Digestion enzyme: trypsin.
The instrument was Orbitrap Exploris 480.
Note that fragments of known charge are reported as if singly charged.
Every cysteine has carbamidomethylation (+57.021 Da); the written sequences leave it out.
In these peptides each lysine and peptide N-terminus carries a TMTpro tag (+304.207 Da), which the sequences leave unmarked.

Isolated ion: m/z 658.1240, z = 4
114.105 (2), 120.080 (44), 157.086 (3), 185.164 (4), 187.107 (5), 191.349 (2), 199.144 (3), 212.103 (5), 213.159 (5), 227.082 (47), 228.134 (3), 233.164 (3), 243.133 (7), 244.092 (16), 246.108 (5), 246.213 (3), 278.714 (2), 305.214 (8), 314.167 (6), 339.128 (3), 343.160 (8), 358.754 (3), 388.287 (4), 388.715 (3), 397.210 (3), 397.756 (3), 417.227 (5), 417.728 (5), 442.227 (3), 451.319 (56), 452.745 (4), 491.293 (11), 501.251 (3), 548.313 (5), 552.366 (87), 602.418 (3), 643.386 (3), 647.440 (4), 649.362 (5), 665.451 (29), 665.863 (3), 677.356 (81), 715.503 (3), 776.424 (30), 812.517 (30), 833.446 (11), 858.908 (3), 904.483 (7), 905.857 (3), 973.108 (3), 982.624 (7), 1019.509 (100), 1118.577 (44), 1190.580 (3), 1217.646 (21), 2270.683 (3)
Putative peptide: WGEVGADVVIESTGIFLTK - confident, 99%
Modified residues: only the fixed ones
Molecular formula: C109[13C]14H195N23[15N]4O35
Matched intensity: 82%
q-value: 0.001
Precursor neutral mass: 2628.467 Da
Order not fixed by the main ion series: I10-T13, G14-I15
Peak identities:
114.105 2 ?
120.080 44 imm(F)
157.086 3 ?
185.164 4 int(VI-CO)
187.107 5 ?
191.349 2 ?
199.144 3 int(VV)
212.103 5 ?
213.159 5 int(VI)
227.082 47 ?
228.134 3 int(VGA)
233.164 3 ?
243.133 7 int(IE)
244.092 16 int(GAD)
246.108 5 int(STG)
246.213 3 ?
278.714 2 ?
305.214 8 tag ion
314.167 6 ?
339.128 3 ?
343.160 8 int(GEVG)
358.754 3 ?
388.287 4 ?
388.715 3 ?
397.210 3 ?
397.756 3 y4-H2O++
417.227 5 ?
417.728 5 ?
442.227 3 ?
451.319 56 y1
452.745 4 ?
491.293 11 b1
501.251 3 ?
548.313 5 b2
552.366 87 y2
602.418 3 ?
643.386 3 ?
647.440 4 y3-H2O
649.362 5 a3
665.451 29 y3
665.863 3 ?
677.356 81 b3
715.503 3 ?
776.424 30 b4
812.517 30 y4
833.446 11 b5
858.908 3 ?
904.483 7 b6
905.857 3 ?
973.108 3 ?
982.624 7 y6
1019.509 100 b7
1118.577 44 b8
1190.580 3 ?
1217.646 21 b9
2270.683 3 ?